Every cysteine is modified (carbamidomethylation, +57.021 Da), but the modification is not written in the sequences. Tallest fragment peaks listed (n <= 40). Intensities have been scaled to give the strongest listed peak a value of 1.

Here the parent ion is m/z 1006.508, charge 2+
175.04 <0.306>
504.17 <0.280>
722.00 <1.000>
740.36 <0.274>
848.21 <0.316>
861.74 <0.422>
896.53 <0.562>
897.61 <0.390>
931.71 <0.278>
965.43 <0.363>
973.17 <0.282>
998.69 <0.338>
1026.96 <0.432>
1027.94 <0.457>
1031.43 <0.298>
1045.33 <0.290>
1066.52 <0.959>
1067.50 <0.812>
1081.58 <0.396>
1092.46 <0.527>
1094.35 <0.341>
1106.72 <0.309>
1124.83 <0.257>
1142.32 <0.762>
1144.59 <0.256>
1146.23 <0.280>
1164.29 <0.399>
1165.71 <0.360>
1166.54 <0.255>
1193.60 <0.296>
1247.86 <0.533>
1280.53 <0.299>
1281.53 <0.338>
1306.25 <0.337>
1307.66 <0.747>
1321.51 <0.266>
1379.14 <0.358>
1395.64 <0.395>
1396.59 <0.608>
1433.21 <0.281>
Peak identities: y6 = 740.36, y8 = 896.53, y10 = 1066.52, y11 = 1165.71, y12 = 1280.53, y13 = 1395.64, b5 = 504.17, a2 = 175.04, y8 13C = 897.61, y10 13C = 1067.50, y11 13C = 1166.54
Likeliest peptide: AMEGDIDDVGIGVLFGLYK
Conf.: probable
Monoisotopic mass: 2010.9972 Da; Intensity explained: 29%; Bonds covered: 7 of 18; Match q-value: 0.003; Organism: Filifactor alocis; Precursor neutral mass: 2011.001 Da; Residues the ladder does not order: A1-D5, G10-I11, G12-V13, L14-K19

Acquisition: Sample from Filifactor alocis. Plate-grown cells (FAA, anaerobic, 3 days) suspended in PBS, digested with PreOmics iST kit; nano-LC C18 (EASY-Spray) 110 min gradient, Orbitrap Fusion DDA, HCD ion trap MS/MS; pooled reference sample for Progenesis label-free quantification. Experimental condition: material: cells; medium: fastidious anaerobe agar; time: 3 days; extract: tryptic digest (PreOmics iST). Enzyme: trypsin. Tandem mass spectra were obtained on Orbitrap Fusion by means of HCD fragmentation. Expect fragment mass errors of up to 0.5 m/z.